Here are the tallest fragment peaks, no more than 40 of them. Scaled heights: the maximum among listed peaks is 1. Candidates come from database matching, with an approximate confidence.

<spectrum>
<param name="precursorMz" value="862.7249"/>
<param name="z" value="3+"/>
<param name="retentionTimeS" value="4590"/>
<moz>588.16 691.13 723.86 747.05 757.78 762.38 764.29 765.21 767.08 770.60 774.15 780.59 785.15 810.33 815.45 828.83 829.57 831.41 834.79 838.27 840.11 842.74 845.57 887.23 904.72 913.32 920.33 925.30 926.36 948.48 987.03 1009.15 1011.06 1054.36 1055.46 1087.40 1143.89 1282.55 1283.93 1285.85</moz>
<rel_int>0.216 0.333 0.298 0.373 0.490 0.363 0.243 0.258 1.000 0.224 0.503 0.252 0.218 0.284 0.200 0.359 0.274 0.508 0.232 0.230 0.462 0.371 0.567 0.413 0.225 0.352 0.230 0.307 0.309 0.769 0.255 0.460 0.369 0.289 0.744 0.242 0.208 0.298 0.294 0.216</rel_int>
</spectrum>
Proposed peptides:
  LGEDYIAYEGPDFNDLDENLQR - 0.90
Precursor error: -1.1 ppm
Explained intensity: 35%
Backbone bonds with an ion: 7 of 21
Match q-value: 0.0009
Precursor neutral mass: 2585.153 Da
Stretches of unproven order: L1-E3, D4-I6, G10-D15, D17-R22
What each peak is: b6 (691.13); b7 (762.38); y13(2+) (767.08); y6 (774.15); y14(2+) (831.41); y7 (887.23); y15(2+) (913.32); b8 (925.30); y16(2+) (948.48); b9 (1054.36); y19(2+) (1143.89)

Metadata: Digest: trypsin. Acquired with CID fragmentation. Low-resolution MS/MS; allow 0.5 m/z on fragment masses.